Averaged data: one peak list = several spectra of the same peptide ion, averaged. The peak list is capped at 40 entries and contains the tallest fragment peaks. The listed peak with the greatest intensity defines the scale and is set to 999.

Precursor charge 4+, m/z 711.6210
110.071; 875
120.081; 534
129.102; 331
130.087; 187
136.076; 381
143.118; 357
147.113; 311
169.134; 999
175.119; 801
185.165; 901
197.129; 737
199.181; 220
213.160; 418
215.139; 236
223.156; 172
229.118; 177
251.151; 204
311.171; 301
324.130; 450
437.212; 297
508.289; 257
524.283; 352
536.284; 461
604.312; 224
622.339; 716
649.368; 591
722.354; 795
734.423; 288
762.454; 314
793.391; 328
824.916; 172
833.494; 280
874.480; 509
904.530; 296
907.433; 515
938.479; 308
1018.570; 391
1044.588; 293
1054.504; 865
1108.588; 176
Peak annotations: 175.12 [y1 +R] | 524.28 [y4 +SYV] | 311.17 [y5++ +P] | 734.42 [y6 +I] | 938.48 [y8 +GM[Oxidation]] | 1108.59 [y10 +GI] | 213.16 [b2 +LV] | 536.28 [b5 +ADH] | 649.37 [b6 +L] | 762.45 [b7 +I] | 833.49 [b8 +A] | 904.53 [b9 +A] | 1018.57 [b10 +N] | 604.31 [y5-NH3] | 874.48 [y8-CH4SO] | 1044.59 [y10-CH4SO] | 185.17 [a2] | 508.29 [a5] | 223.16 [HL-CO internal] | 251.15 [HL internal] | 324.13 [ADH internal] | 437.21 [ADHL internal] | 110.07 [imm H] | 136.08 [imm Y]
Interpretation: LVADHLIAANLAGHDSHGIGM[Oxidation]IPSYVR (99%)
Modified residues: oxidation on M21; Intensity explained: 56%; Cleavages seen: 13 of 26; Protein: Hydroxycarboxylate dehydrogenase B (hcxB, P30178)

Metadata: The sample comes from Escherichia coli. MS/MS fragmentation: HCD.